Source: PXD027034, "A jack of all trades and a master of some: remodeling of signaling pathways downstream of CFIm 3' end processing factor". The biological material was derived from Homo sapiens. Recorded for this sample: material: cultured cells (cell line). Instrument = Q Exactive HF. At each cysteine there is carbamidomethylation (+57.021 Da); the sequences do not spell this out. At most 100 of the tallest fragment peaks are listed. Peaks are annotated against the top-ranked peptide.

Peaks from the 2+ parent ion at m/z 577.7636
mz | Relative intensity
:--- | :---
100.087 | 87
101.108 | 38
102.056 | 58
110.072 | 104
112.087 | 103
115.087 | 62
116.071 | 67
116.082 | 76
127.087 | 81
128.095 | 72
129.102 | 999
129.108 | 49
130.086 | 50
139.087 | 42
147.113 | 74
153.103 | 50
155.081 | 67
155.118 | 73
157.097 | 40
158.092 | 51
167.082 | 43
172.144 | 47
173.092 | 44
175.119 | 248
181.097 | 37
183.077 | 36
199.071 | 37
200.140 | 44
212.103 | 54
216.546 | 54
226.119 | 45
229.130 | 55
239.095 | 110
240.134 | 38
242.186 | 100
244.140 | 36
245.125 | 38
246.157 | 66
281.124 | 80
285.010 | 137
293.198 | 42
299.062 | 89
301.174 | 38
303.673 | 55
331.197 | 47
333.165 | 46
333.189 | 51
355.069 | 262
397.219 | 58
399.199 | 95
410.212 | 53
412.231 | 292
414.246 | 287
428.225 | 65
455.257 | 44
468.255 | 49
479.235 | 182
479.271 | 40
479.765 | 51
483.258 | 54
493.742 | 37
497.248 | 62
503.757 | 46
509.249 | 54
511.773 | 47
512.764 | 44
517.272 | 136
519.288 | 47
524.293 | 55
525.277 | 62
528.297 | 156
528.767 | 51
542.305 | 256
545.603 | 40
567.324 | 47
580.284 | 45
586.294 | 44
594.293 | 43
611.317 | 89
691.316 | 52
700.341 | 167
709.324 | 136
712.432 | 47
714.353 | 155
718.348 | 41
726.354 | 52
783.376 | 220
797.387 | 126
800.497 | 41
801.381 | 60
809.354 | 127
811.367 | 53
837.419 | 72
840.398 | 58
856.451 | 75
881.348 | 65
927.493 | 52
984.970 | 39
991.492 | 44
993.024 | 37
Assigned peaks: no ion series assigned
Proposed peptide: no confident match